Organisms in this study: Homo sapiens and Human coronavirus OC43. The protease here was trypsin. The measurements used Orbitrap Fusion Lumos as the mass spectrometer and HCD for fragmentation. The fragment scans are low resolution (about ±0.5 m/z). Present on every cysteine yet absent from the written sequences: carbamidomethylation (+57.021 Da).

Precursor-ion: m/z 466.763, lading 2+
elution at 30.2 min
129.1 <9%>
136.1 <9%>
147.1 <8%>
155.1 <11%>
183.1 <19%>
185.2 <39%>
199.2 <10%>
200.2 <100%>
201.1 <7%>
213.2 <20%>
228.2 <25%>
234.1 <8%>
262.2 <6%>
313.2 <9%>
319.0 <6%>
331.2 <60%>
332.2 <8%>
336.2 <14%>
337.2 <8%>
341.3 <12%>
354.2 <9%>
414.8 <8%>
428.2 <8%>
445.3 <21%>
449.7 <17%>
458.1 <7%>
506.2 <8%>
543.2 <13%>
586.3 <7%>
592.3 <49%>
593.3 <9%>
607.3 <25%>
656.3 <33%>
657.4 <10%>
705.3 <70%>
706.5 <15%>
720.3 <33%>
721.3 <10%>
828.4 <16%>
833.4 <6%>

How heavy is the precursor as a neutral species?
In daltons, 931.511, from (m/z − 1.00728) × 2.

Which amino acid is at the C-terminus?
K = lysine.

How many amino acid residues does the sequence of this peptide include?
Residues: 8.

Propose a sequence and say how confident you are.
NLLFNPSK
Conf.: 0.99

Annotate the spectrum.
| m/z | ion |
|---|---|
| 147.1 | y1 |
| 234.1 | y2 |
| 331.2 | y3 |
| 445.3 | y4 |
| 592.3 | y5 |
| 705.3 | y6 |
| 228.2 | b2 |
| 341.3 | b3 |
| 129.1 | y1-H2O |
| 428.2 | y4-NH3 |
| 200.2 | a2 |
| 313.2 | a3 or y3-H2O |
| 593.3 | y5 13C |
| 706.5 | y6 13C |

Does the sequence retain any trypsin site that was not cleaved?
None.

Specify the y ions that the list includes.
y1, y2, y3, y4, y5 and y6.

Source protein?
Neurofibromin (NF1, P21359, Homo sapiens), residues 355 to 362.